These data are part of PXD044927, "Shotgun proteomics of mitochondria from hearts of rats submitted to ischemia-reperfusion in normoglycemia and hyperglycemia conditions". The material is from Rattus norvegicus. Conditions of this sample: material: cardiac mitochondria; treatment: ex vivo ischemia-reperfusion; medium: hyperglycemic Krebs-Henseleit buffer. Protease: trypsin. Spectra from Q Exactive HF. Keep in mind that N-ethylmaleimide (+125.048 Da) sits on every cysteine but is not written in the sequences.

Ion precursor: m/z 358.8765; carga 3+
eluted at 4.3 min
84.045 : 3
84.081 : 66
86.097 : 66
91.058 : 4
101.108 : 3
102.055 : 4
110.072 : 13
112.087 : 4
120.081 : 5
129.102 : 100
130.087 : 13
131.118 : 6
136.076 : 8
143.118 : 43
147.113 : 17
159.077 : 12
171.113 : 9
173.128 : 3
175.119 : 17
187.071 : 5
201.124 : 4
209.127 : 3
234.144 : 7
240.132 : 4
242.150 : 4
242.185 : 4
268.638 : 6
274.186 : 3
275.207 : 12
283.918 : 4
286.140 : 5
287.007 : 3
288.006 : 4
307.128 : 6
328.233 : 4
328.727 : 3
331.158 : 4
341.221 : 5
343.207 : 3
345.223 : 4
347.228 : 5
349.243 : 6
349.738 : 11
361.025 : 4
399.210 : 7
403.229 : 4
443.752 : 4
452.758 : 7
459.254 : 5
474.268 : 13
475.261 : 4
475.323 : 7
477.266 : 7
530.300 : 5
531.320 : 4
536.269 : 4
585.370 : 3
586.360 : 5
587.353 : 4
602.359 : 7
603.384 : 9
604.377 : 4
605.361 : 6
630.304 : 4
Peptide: AVDALKSDKK
Chance of being right: 0.99
Elemental formula: C46H83N13O16
Calculated mass: 1073.6081 Da
Share of listed intensity explained: 59%
Cleavages seen: 6 of 9
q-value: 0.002
Precursor neutral mass: 1073.608 Da
Fragment matches:
84.045 : 3 "?"
84.081 : 66 "immonium K-NH3"
86.097 : 66 "immonium L/I"
91.058 : 4 "?"
101.108 : 3 "immonium K"
102.055 : 4 "?"
110.072 : 13 "?"
112.087 : 4 "?"
120.081 : 5 "?"
129.102 : 100 "y1-H2O"
130.087 : 13 "y1-NH3"
131.118 : 6 "?"
136.076 : 8 "?"
143.118 : 43 "a2"
147.113 : 17 "y1"
159.077 : 12 "?"
171.113 : 9 "b2"
173.128 : 3 "?"
175.119 : 17 "?"
187.071 : 5 "?"
201.124 : 4 "?"
209.127 : 3 "?"
234.144 : 7 "?"
240.132 : 4 "?"
242.150 : 4 "?"
242.185 : 4 "?"
268.638 : 6 "?"
274.186 : 3 "?"
275.207 : 12 "y2"
283.918 : 4 "?"
286.140 : 5 "b3"
287.007 : 3 "?"
288.006 : 4 "?"
307.128 : 6 "?"
328.233 : 4 "?"
328.727 : 3 "?"
331.158 : 4 "internal KSD"
341.221 : 5 "?"
343.207 : 3 "?"
345.223 : 4 "?"
347.228 : 5 "?"
349.243 : 6 "?"
349.738 : 11 "?"
361.025 : 4 "?"
399.210 : 7 "?"
403.229 : 4 "?"
443.752 : 4 "y8-H2O(2+)"
452.758 : 7 "y8(2+)"
459.254 : 5 "y4-H2O"
474.268 : 13 "?"
475.261 : 4 "?"
475.323 : 7 "?"
477.266 : 7 "y4"
530.300 : 5 "?"
531.320 : 4 "?"
536.269 : 4 "?"
585.370 : 3 "?"
586.360 : 5 "?"
587.353 : 4 "y5-H2O"
602.359 : 7 "?"
603.384 : 9 "?"
604.377 : 4 "?"
605.361 : 6 "y5"
630.304 : 4 "?"